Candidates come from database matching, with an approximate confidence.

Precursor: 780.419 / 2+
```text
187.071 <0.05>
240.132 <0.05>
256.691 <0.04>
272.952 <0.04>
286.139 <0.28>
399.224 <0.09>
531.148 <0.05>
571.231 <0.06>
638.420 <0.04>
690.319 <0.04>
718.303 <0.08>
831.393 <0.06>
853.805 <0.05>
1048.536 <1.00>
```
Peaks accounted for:
y(10)	1048.536
b(3)	286.139
b(4)	399.224
b(2)	187.071
Peptide call: EGVLLPAESGEFIAK, probability 90%
Modified residues: none
Elemental formula: C71H114N16O23
Theoretical neutral mass: 1558.8243 Da
Cleavages seen: 4 of 14
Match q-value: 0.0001
Protein: Queuosine 5'-phosphate N-glycosylase/hydrolase (LOC113496448, A0A7E5VT09)
Neutral mass: 1558.823 Da
Order not shown by the fragments: E1-G2, P6-K15

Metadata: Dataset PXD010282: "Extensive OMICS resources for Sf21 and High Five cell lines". Species listed for the study: Spodoptera frugiperda and Trichoplusia ni. Sample details: strain: High Five; material: cells; extract: tryptic peptides, high pH reversed-phase prefractionated; method: MaxQuant Andromeda peak list, HCD FTMS. The proteins were cleaved with trypsin. Peaks come from MaxQuant's processed lists, in which most multiply charged fragments are given as 1+.